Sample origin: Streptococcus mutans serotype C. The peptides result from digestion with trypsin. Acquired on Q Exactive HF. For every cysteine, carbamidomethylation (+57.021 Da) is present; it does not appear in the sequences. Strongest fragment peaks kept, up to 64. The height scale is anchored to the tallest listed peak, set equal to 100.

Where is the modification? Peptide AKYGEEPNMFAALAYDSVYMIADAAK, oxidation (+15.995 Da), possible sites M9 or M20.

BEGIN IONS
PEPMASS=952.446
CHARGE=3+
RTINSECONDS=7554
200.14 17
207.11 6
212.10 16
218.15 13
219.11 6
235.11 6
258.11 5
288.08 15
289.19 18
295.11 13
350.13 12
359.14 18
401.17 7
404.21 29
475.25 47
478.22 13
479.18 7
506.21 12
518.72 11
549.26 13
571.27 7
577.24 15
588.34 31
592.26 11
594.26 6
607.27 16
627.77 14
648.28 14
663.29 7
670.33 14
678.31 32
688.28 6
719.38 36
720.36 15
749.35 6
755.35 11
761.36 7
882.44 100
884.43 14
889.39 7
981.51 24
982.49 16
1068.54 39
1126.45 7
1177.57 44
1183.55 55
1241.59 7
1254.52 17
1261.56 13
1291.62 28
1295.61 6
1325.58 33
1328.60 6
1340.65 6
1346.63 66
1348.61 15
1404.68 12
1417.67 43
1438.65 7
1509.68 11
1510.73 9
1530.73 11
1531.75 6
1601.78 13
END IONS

The modified site is M9, giving AKYGEEPNM(+15.99)FAALAYDSVYMIADAAK. The observation of y(8) at 882.44, y(11) at 1183.55 and y(13) at 1417.67 is consistent with M9 and inconsistent with M20.

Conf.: confident
Marked peaks: 218.15: y(2), 289.19: y(3), 404.21: y(4), 475.25: y(5), 588.34: y(6), 719.38: y(7), 882.44: y(8), 981.51: y(9), 1068.54: y(10), 1183.55: y(11), 1346.63: y(12), 1417.67: y(13), 1530.73: y(14), 1601.78: y(15), 1328.60: y(24) 2+, 200.14: b(2), 549.26: b(5), 678.31: b(6), 889.39: b(8), 518.72: b(9) 2+, 592.26: b(10) 2+, 1254.52: b(11), 627.77: b(11) 2+, 1325.58: b(12), 663.29: b(12) 2+, 1438.65: b(13), 1509.68: b(14), 755.35: b(14) 2+, 207.11: AY-CO internal, 212.10: PN internal, 219.11: FA internal, 235.11: AY internal, 258.11: ADA internal, 295.11: M(+15.99)F internal, 350.13: YGE internal, 359.14: PNM(+15.99) internal, 479.18: YGEE internal, 577.24: PNM(+15.99)FA internal